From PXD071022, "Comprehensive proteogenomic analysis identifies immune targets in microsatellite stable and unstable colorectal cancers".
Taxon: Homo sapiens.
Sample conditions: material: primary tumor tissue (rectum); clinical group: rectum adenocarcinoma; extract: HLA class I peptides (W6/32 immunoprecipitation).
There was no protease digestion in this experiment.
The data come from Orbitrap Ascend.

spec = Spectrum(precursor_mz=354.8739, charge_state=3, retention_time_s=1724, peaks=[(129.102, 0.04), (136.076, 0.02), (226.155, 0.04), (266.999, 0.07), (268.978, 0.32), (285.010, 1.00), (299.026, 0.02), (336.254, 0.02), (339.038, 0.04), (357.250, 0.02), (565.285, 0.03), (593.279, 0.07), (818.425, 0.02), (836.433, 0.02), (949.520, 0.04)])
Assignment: PDRSHPKLL
Probability: 90%
Mods: none
Chemical formula: C47H79N15O13
Calculated monoisotopic mass: 1061.5982 Da
Mass error: +1.6 ppm
Intensity explained: 7%
Precursor neutral mass: 1061.600 Da
Peaks accounted for:
m/z 565.285: a5
m/z 593.279: b5
m/z 818.425: b7